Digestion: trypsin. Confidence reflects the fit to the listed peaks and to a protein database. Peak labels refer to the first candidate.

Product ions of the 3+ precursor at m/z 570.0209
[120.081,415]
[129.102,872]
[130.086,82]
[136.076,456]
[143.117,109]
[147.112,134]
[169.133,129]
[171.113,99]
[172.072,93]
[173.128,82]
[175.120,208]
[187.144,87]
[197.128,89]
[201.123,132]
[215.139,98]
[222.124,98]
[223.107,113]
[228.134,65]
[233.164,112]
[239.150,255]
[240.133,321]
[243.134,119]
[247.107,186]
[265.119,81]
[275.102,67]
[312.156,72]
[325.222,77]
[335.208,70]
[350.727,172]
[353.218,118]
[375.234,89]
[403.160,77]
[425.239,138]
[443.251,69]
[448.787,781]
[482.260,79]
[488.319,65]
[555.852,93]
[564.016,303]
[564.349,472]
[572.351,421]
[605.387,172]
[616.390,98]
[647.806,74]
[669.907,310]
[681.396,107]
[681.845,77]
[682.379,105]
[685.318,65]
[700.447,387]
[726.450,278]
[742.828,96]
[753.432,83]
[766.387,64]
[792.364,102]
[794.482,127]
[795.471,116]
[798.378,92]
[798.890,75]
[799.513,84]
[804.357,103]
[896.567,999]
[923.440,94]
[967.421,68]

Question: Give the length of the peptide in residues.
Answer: 15 residues long.

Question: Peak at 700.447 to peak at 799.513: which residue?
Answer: Observed difference: 99.066. Matching residue: valine (V). Residue mass: 99.068.

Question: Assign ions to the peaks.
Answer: 120.081 is b(2)-H2O(2+), 169.133 is internal PV-CO, 172.072 is internal GN, 173.128 is internal VT-CO, 175.120 is y(1), 187.144 is internal TI-CO, 197.128 is internal PV, 201.123 is internal VT, 215.139 is internal TI, 228.134 is internal NI, 239.150 is b(2)-H2O, 240.133 is b(2)-NH3, 243.134 is internal IE, 325.222 is internal PVK, 350.727 is y(6)(2+), 353.218 is b(3)-NH3, 443.251 is internal IEVT, 448.787 is y(8)(2+), 482.260 is b(4)-NH3, 555.852 is y(10)(2+), 564.016 is parent-H2O(3+), 564.349 is parent-NH3(3+), 572.351 is y(5), 605.387 is y(11)(2+), 669.907 is y(12)(2+), 681.396 is b(6)-H2O, 682.379 is b(6)-NH3, 700.447 is y(6), 726.450 is y(13)(2+), 794.482 is b(7)-H2O, 799.513 is y(7), 896.567 is y(8)

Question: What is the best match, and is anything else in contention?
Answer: QKIEVTIPVKGNIIR - 99%

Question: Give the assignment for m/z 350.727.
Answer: The ion y(6)(2+) gives the peak at m/z 350.727; it corresponds to the last 6 residues (KGNIIR), charge 2+.